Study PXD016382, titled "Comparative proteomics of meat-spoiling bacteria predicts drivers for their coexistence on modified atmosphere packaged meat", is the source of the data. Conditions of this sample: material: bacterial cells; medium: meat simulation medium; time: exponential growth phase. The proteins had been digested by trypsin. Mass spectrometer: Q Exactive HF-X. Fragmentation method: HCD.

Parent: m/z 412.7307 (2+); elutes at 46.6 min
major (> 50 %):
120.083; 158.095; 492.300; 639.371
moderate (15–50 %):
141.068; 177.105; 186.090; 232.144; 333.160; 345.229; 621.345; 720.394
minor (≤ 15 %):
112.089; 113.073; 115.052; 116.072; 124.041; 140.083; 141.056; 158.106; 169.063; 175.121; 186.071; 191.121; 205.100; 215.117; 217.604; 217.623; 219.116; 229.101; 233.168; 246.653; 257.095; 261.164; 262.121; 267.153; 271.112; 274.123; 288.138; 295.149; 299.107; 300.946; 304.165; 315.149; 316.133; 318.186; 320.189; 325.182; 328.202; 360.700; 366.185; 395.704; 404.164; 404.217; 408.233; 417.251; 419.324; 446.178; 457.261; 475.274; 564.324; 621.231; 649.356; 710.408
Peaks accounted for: {"175.12": "y1", "232.14": "y2", "345.23": "y3", "492.30": "y4", "246.65": "y4(2+)", "639.37": "y5", "320.19": "y5(2+)", "710.41": "y6", "186.09": "b2", "333.16": "b3", "215.12": "y2-NH3", "328.20": "y3-NH3", "475.27": "y4-NH3", "169.06": "b2-NH3", "315.15": "b3-H2O", "316.13": "b3-NH3", "158.10": "a2", "404.22": "prec-NH3(2+)", "191.12": "int(AF-CO)", "219.12": "int(AF)", "233.17": "int(FL-CO)", "261.16": "int(FL)", "267.15": "int(FF-CO)", "295.15": "int(FF)", "318.19": "int(FLG)", "366.19": "int(AFF)", "408.23": "int(FFL)", "112.09": "imm R-NH3", "120.08": "imm F"}
Sequence: NAFFLGR
Match probability: 99%
Modified residues: none; Elemental formula: C39H57N11O9; Monoisotopic mass: 823.4341 Da; Share of listed intensity explained: 70%; Cleavages seen: 6 of 6; Taxon: Brochothrix thermosphacta